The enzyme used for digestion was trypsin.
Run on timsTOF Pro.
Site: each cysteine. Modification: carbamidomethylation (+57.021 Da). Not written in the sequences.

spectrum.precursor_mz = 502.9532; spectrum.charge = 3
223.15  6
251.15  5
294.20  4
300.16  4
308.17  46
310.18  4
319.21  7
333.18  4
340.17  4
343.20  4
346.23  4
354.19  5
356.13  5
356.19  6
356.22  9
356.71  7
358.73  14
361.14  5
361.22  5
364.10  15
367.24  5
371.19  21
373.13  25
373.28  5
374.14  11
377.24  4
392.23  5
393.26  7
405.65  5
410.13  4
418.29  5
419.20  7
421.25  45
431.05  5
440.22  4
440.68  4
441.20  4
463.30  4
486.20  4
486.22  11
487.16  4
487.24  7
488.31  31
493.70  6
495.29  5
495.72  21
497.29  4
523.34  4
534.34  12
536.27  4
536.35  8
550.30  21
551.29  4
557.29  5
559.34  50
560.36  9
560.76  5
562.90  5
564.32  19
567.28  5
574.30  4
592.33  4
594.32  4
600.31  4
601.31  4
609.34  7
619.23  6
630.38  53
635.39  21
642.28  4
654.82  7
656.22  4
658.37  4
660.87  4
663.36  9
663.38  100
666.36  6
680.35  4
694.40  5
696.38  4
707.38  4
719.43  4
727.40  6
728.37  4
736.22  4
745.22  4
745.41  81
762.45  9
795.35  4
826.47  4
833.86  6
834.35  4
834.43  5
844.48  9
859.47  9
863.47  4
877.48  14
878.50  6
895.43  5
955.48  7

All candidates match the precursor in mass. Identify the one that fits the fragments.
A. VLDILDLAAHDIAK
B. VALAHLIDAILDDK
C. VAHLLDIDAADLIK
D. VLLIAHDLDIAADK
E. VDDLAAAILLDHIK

VAHLLDIDAADLIK, option C. The b and y ion matches total 0 for A, 0 for B, 10 for C, 3 for D and 0 for E.

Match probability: 0.99
Peak annotations:
300.16	internal IDA
308.17	b3
371.19	internal IDAA
373.13	internal DAAD
373.28	y3
393.26	a4
421.25	b4
488.31	y4
497.29	prec-NH3+++
534.34	b5
559.34	y5
630.38	y6
727.40	y7-H2O
728.37	y7-NH3
745.41	y7
762.45	b7
859.47	b8-H2O
877.48	b8